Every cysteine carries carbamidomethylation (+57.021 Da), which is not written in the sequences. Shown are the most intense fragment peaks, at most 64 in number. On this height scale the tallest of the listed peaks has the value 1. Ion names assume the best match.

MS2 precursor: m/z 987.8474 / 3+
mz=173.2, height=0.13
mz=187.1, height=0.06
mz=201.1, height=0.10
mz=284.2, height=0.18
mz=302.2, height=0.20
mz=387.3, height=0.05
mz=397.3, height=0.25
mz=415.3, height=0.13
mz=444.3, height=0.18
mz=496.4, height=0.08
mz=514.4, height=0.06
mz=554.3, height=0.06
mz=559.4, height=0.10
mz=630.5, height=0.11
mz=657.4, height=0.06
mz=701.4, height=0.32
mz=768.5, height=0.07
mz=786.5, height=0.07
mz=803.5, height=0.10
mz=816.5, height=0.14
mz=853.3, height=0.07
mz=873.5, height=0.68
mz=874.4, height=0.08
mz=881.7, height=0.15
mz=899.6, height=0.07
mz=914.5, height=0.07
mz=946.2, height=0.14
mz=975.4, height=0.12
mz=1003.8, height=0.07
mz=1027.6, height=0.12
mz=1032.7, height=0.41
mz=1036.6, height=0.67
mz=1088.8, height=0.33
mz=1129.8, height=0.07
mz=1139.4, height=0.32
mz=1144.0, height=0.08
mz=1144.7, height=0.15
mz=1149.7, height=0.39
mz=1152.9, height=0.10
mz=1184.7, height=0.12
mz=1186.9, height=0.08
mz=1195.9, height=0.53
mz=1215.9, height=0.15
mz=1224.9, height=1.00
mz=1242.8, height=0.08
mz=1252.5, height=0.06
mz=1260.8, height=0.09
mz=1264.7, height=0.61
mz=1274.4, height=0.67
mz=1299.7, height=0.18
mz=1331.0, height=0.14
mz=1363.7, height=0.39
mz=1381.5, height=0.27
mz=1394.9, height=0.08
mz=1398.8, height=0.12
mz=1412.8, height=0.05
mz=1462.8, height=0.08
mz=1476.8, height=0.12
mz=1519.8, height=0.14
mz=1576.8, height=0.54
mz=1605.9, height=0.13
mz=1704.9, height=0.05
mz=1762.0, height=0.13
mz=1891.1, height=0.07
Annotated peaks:
173.2  a2+ or y3++
201.1  b2+
284.2  b3-H2O+
302.2  b3+
387.3  a4+
397.3  b4-H2O+
415.3  b4+
444.3  y4+
496.4  b5-H2O+
514.4  b5+
559.4  y5+
630.5  y6+ or a7+
701.4  y7+
768.5  b8-H2O+
786.5  b8+
816.5  y8+
853.3  y17++
873.5  y9+
874.4  y9+ iso1
881.7  y18++
899.6  b9+
946.2  y19++
1003.8  y20++
1036.6  y10+
1088.8  y22++
1149.7  y11+
1152.9  y23++
1195.9  y24++
1215.9  y25-H2O++
1224.9  y25++
1264.7  y12+
1274.4  y26++
1331.0  y27++
1363.7  y13+
1381.5  y28++
1462.8  y14+
1519.8  y15+
1576.8  y16+
1704.9  y17+
1762.0  y18+
1891.1  y19+
Call: TVTIVGSQLGDEGKGGVVDLYGDAADVVAR, almost certain
Molecular formula: C127H209N35O46; Share of listed intensity explained: 78%; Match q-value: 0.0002; Order taken from the database: T1-V2, V27-R30

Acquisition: Conditions of this sample: run type: fraction series; organism: Candidatus Nanohaloarchaeum antarcticus with Halorubrum lacusprofundi (enrichment co-culture); material: cells (whole cell protein extract); extract: SDS-PAGE gel slice, in-gel trypsin digest; fraction: gel slice 52-95 kDa. Digestion protease: trypsin. Measured on Orbitrap Fusion Lumos. MS2 resolution: low (0.5 m/z tolerance).